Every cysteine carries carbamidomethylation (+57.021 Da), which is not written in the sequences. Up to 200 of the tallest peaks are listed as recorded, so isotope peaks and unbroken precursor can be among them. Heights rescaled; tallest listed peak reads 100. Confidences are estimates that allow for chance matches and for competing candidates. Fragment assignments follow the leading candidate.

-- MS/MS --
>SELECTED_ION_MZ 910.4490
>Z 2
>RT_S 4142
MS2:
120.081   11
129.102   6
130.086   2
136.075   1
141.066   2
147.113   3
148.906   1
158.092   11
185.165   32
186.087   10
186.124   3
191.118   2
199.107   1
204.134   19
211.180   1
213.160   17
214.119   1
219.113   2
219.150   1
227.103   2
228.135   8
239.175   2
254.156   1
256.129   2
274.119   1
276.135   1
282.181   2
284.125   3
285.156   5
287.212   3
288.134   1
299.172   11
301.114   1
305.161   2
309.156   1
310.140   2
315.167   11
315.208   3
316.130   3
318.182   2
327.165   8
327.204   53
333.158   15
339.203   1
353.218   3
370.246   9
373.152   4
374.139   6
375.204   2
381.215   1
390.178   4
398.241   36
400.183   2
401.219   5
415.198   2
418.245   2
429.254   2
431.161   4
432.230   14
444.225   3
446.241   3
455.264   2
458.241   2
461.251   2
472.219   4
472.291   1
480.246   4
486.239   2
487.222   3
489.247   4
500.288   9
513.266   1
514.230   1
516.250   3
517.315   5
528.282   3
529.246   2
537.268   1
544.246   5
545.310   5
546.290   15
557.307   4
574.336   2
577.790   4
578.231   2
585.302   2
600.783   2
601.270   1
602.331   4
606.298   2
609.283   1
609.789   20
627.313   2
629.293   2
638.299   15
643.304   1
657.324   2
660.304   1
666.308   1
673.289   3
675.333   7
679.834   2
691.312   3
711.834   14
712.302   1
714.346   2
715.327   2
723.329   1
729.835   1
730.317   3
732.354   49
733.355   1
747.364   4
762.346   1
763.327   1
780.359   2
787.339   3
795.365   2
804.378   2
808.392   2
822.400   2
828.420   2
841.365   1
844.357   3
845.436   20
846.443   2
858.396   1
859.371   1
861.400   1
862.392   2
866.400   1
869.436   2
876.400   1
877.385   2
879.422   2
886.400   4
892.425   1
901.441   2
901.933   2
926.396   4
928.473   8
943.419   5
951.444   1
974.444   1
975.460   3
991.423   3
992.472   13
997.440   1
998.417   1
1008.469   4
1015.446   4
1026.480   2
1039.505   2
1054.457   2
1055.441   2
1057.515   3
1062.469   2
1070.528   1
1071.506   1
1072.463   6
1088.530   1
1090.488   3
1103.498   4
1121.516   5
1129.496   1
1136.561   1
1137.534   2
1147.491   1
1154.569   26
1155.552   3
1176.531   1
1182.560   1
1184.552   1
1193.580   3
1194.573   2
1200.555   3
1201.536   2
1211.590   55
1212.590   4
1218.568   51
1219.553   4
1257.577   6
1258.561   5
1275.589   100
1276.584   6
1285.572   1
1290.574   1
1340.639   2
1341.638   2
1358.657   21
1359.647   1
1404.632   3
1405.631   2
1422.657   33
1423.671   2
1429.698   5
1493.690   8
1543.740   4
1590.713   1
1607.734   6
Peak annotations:
- y12, 1275.59
- y12-CH4SO, 1211.59
- b3, 327.20
- y11, 1218.57
- y7, 732.35
- b4, 398.24
- y13, 1422.66
- a2, 185.17
- y11-CH4SO, 1154.57
- y13-CH4SO, 1358.66
- y8, 845.44
- y11 2+, 609.79
- y2, 204.13
- b2, 213.16
- y12 2+, 638.30
- int(NAF), 333.16
- y5, 546.29
- y13 2+, 711.83
- y9, 992.47
- int(NA-CO), 158.09
- F immonium, 120.08
- int(INA), 299.17
- y3-H2O, 315.17
- int(NA), 186.09
- a4, 370.25
- y9-CH4SO, 928.47
- int(IN), 228.14
- y14, 1493.69
- y6, 675.33
- y12 isotope, 1276.58
- b12-NH3, 1257.58
- y1-H2O, 129.10
- int(PEM[Oxidation]), 374.14
- y15, 1607.73
- a5, 517.32
- y10, 1121.52
- int(PEM[Oxidation]IG), 544.25
- y12-NH3, 1258.56
- b5, 545.31
- y14-CH4SO, 1429.70
- int(GPEM[Oxidation]), 431.16
- y15-CH4SO, 1543.74
- y12-CH4SO isotope, 1212.59
- b6, 602.33
- int(NAFG), 390.18
- y11-CH4SO 2+, 577.79
- y10-H2O, 1103.50
- y2-H2O, 186.12
- int(GPE), 284.13
- int(PEM[Oxidation]I), 487.22
- b5-NH3, 528.28
- y1, 147.11
- y10-CH4SO, 1057.52
- int(INAF), 446.24
- int(PEM[Oxidation]IGE), 673.29
- b9, 975.46
- y11-H2O, 1200.56
- int(AF), 219.11
- y1-NH3, 130.09
- b6-NH3, 585.30
- y13 isotope, 1423.67
- y11-H2O 2+, 600.78
- b8, 828.42
- int(PE), 227.10
- y13-CH4SO 2+, 679.83
- int(GENV), 400.18
- precursor-H2O 2+, 901.44
- y15 2+, 804.38
- y11-NH3, 1201.54
- int(AF-CO), 191.12
- a6, 574.34
- y8 isotope, 846.44
- y7-NH3, 715.33
- y15-H2O 2+, 795.37
- y12-H2O 2+, 629.29
- y6-H2O, 657.32
- y7-H2O, 714.35
- y12-CH4SO 2+, 606.30
- int(AFG), 276.14
- b4-NH3, 381.22
- y7 isotope, 733.36
- y11-NH3 2+, 601.27
- b10-H2O, 1070.53
- int(GEN), 301.11
- y15-NH3, 1590.71
- int(PE-CO), 199.11
- int(NV), 214.12
Candidate sequences:
- VINAFGPEM[Oxidation]IGENVEGK: very strong, 99%
Theoretical neutral mass: 1818.8822 Da
Measured neutral mass: 1818.883 Da

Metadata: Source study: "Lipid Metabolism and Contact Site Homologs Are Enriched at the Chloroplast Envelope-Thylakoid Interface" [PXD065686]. Sample species: Lathyrus oleraceus. Sample conditions: material: chloroplast membrane fraction; extract: sucrose gradient membrane fraction, in-gel tryptic digest. Digest: trypsin. Measurements were performed with Orbitrap Eclipse as the instrument.